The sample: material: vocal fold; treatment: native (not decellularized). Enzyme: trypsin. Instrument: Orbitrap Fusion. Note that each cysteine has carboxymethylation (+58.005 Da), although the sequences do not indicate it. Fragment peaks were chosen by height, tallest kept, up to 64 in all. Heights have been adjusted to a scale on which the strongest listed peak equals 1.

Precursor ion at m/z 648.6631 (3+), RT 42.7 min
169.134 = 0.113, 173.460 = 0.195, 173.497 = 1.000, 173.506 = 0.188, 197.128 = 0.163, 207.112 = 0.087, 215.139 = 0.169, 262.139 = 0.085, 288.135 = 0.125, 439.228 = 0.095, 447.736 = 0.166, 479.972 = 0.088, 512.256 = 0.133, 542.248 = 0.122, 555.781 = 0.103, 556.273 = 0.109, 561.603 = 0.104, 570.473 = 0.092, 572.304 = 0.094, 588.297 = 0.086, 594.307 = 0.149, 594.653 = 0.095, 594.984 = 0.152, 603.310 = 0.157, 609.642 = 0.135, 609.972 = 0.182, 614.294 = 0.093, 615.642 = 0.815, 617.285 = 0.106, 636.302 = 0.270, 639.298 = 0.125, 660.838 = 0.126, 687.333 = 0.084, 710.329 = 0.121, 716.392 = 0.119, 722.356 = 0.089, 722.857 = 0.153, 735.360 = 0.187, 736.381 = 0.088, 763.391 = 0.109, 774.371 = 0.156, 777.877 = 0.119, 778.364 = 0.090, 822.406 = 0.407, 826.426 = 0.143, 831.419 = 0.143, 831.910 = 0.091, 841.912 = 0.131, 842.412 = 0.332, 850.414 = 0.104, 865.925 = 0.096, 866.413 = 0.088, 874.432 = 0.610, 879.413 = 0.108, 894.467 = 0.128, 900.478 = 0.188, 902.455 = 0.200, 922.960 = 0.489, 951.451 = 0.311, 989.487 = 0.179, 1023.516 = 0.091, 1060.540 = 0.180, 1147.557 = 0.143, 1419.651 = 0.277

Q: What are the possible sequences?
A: VPSIKPNAGEESVM[Oxidation]NLDK (high)

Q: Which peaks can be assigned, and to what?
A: y17(3+) at 615.64 | y16(2+) at 874.43 | y17(2+) at 922.96 | y7 at 822.41 | y8 at 951.45 | y13 at 1419.65 | y5 at 636.30 | y6 at 735.36 | b2 at 197.13 | y14(2+) at 774.37 | b16(2+) at 841.91 | y13(2+) at 710.33 | a2 at 169.13 | y16-17(2+) at 865.93 | y5-64 at 572.30 | y2 at 262.14